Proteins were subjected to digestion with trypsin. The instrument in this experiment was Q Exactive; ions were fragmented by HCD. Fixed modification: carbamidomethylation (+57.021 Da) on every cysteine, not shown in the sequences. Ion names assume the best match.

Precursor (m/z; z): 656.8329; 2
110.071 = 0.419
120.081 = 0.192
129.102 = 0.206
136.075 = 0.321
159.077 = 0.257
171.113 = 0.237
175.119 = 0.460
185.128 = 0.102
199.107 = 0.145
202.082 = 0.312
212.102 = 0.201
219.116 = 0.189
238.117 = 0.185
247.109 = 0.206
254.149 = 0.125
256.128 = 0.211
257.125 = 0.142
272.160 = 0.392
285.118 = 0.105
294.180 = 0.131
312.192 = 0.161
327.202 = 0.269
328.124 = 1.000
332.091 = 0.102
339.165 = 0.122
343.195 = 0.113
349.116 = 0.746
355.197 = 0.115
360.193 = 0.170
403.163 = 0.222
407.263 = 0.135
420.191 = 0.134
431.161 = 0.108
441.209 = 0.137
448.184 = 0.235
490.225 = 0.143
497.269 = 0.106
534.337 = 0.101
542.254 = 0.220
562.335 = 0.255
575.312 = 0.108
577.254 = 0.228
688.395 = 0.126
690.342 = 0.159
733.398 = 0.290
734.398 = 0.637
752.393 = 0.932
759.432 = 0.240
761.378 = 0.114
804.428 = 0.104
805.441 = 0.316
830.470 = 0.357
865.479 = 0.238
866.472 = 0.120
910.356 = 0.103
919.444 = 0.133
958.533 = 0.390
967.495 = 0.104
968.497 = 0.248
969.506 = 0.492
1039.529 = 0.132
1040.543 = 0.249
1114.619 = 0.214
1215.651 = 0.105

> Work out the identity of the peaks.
[(328.12, "y3 +HGD"), (441.21, "y4 +I"), (542.25, "y5 +T"), (752.39, "y7 +PI"), (865.48, "y8 +L"), (202.08, "b2 +SN"), (349.12, "b3 +M(+15.99)"), (448.18, "b4 +V"), (285.12, "b3-CH4SO"), (332.09, "b3-NH3"), (431.16, "b4-NH3"), (497.27, "b5-CH4SO"), (968.50, "b9-NH3"), (420.19, "a4"), (294.18, "internal PIT-H2O"), (312.19, "internal PIT"), (360.19, "internal M(+15.99)VL"), (562.34, "internal PITIH"), (110.07, "imm H")]

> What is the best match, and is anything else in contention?
SNM(+15.99)VLPITIHGD
Assignment confidence: confident

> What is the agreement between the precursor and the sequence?
The error is +1.5 ppm, given a calculated m/z of 656.8319.

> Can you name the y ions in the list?
y3, y4, y5, y7 and y8.

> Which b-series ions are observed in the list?
b2, b3 and b4.